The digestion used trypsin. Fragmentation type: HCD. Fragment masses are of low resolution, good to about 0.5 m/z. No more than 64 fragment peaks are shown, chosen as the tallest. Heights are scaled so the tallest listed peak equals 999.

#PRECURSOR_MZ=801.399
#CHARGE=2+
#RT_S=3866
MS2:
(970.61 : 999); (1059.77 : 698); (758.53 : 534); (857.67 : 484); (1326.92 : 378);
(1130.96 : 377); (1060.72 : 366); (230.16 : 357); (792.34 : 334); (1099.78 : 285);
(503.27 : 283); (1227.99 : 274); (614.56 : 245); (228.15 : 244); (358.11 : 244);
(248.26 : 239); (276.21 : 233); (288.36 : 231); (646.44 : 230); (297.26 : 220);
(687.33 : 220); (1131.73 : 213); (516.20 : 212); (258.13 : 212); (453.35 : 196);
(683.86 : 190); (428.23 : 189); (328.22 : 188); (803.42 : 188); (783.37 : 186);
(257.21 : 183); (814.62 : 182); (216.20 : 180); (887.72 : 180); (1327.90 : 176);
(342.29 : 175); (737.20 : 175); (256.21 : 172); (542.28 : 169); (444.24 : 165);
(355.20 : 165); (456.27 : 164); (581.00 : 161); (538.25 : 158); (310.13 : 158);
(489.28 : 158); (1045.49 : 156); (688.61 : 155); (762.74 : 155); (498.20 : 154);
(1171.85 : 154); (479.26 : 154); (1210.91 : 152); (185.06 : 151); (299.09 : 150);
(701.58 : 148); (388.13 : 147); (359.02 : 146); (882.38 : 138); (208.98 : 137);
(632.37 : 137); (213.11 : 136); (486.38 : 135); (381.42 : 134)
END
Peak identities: 248.26 a2; 258.13 b2-H2O; 276.21 b2; 288.36 y2; 486.38 b4-NH3; 503.27 b4; 614.56 b5-H2O or y10^2; 632.37 b5; 646.44 y5; 792.34 parent-H2O^2; 970.61 y8; 1099.78 y9; 1326.92 y11; 1327.90 y11 iso1
Candidate: QFVQEPLNQDDLR - 0.99
Formula: C69H108N20O24; Theoretical neutral mass: 1600.7845 Da; Share of listed intensity explained: 28%; Bond coverage: 5 of 12; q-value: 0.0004; Source protein: Nitroreductase (DR_1968, Q9RT01); Species: Deinococcus radiodurans; Precursor neutral mass: 1600.783 Da; Order not fixed by the main ion series: Q1-F2, V3-Q4, P6-N8, Q9-D11, L12-R13